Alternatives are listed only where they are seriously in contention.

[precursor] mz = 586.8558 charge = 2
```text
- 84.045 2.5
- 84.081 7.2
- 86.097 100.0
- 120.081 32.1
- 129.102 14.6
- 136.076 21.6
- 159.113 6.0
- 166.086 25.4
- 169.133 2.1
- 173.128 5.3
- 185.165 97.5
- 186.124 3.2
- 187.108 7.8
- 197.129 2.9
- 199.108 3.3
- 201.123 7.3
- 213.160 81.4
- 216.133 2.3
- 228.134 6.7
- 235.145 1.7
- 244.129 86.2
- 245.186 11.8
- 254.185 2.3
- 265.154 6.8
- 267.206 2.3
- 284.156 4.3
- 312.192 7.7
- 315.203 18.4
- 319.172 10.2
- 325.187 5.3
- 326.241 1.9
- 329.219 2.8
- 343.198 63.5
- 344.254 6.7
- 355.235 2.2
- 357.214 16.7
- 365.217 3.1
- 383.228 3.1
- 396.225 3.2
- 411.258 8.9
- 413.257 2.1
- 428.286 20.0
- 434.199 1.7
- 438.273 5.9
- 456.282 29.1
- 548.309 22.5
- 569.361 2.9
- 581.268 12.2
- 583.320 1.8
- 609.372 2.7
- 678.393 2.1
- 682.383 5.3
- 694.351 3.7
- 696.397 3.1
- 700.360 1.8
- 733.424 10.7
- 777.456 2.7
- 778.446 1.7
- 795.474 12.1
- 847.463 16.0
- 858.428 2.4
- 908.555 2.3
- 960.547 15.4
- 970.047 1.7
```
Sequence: LVINGKPVSVF
ID confidence: 99%
Alternative assignments: none in contention
Mods: none; Calculated mass: 1171.6965 Da; Mass error: +0.5 ppm; Intensity explained: 51%; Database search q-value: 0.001; Organism: Nematostella vectensis; Cleavage: one end was not made by the enzyme
Ion assignments:
mz,ion
86.097,imm(L/I)
185.165,a2
213.160,b2
120.081,imm(F)
166.086,y1
548.309,y5
847.463,y8
960.547,y9
733.424,y7
187.108,int. VS
84.081,imm(K-NH3)
265.154,y2
228.134,int. IN
159.113,int. VS-CO
186.124,int. GK
383.228,int. PVSV
197.129,int. PV
908.555,b9
169.133,int. PV-CO
326.241,b3

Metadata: The origin of the sample is Nematostella vectensis. The proteins had been digested by trypsin. Spectrometer: Q Exactive. Processing: isotope clusters collapsed and converted to charge 1; other peaks left as measured.